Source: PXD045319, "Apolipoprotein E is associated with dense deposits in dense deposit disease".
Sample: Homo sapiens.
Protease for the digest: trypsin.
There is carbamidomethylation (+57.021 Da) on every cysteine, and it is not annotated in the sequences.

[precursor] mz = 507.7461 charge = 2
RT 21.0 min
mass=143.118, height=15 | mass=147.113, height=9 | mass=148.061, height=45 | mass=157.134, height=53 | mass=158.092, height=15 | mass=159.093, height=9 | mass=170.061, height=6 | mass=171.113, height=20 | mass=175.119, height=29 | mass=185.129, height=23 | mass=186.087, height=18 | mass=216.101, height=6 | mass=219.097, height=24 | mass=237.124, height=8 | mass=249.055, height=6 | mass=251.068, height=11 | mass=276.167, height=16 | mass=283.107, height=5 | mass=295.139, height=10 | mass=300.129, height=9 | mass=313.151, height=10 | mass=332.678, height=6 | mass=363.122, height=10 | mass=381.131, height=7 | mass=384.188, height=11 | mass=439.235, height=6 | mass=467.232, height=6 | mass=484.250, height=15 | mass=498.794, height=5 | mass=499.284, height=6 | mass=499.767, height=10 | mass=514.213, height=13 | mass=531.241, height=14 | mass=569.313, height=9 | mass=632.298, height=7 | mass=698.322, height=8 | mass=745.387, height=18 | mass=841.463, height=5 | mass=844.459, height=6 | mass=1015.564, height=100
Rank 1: ALGQNPTNAE
Reliability: 75%
Could also be: none of these, 25%
Peak identities: a2 at 157.134 | y1 at 148.061 | y2 at 219.097 | b2 at 185.129 | b5 at 484.250 | y5 at 531.241 | y5-NH3 at 514.213 | int(PTNA) at 384.188 | int(NPT) at 313.151 | int(NPT-H2O) at 295.139 | int(GQN) at 300.129